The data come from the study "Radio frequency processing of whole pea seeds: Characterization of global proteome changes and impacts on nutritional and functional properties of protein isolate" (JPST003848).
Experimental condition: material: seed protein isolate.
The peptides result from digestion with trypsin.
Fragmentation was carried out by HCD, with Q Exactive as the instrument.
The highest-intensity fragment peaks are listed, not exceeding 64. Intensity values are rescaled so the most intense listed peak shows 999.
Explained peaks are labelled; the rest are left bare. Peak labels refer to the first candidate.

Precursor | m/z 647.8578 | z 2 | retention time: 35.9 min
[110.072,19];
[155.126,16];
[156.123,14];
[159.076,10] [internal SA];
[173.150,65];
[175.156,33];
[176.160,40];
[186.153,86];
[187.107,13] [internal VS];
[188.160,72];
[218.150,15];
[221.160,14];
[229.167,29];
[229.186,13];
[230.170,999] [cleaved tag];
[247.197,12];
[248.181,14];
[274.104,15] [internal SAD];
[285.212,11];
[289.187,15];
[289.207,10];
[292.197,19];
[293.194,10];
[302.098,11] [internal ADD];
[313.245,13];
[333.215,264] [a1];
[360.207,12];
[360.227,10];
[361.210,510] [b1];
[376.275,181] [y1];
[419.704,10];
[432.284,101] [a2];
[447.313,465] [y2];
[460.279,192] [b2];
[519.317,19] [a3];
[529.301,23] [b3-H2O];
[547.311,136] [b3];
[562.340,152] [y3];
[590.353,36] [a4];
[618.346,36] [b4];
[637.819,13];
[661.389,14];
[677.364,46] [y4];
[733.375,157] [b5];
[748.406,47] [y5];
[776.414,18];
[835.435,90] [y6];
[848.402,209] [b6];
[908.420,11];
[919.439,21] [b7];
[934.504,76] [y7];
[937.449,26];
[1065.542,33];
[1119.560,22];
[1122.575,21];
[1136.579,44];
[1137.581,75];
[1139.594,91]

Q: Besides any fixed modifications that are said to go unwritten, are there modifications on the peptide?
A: Yes. To report: a TMT 6/10/11-plex tag on the N-terminus and a TMT 6/10/11-plex tag on K8.

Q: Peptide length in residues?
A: Length: 8 residues.

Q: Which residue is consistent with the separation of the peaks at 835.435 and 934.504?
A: The residue matching the gap of 99.069 is valine (V), residue mass 99.068.

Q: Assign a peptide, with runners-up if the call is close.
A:
1. (tmt)-MVSADDAK(tmt)	99%

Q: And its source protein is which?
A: EF-hand domain-containing protein (KIW84_074077, A0A9D4VT33, Pisum sativum), residues 305 to 312.